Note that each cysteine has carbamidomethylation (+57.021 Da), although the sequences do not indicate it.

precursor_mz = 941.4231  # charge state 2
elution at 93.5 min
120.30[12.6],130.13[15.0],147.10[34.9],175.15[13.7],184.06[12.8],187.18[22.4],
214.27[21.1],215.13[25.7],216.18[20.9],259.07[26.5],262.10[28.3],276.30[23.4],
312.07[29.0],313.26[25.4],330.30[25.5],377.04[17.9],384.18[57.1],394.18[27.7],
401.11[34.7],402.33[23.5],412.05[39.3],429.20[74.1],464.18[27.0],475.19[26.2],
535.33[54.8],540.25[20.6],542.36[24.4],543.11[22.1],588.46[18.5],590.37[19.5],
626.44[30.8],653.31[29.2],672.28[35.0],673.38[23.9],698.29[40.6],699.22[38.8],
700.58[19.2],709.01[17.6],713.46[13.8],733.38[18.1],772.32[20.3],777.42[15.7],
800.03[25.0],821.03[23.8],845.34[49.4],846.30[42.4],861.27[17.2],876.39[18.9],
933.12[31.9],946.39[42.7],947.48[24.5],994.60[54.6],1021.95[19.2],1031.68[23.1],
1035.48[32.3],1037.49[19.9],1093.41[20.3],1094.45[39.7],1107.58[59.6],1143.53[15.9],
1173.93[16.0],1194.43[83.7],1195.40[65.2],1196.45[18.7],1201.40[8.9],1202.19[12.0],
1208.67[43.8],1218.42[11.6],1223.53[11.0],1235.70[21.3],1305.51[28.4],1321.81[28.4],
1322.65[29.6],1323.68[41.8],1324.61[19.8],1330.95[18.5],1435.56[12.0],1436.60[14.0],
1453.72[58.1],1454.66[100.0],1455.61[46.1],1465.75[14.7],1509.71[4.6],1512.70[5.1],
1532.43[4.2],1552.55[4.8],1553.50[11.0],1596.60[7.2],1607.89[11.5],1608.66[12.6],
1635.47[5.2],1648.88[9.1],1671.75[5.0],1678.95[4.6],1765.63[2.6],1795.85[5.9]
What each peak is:
- 1194.43: y10
- 429.20: b5
- 1195.40: y10 13C
- 1453.72: y12
- 535.33: y5
- 845.34: y7
- 946.39: y8
- 698.29: y6
- 147.10: y1
- 1322.65: y11
- 312.07: b4-H2O
- 1305.51: y11-NH3
- 262.10: y2
- 464.18: y4
- 947.48: y8 13C
- 542.36: b6-H2O
- 772.32: b8-NH3
- 1093.41: y9
- 1037.49: b10
- 377.04: y3
- 130.13: y1-NH3
- 1436.60: y12-NH3
- 1552.55: y13
Candidate: AGSNVMQTFTFYASDDK [secure]
Modifications: none
Molecular formula: C82H120N20O29S
Monoisotopic mass: 1880.8251 Da
Precursor mass error: +3.5 ppm
Share of listed intensity explained: 32%
Backbone bonds with an ion: 13 of 16
Taxon: Danio rerio

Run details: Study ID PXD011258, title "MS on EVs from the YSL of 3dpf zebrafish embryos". organism=Danio rerio. Recorded for this sample: material: extracellular vesicles. Digestion enzyme: trypsin. Recorded with HCD fragmentation (instrument: LTQ Orbitrap). Low-resolution MS/MS; allow 0.5 m/z on fragment masses.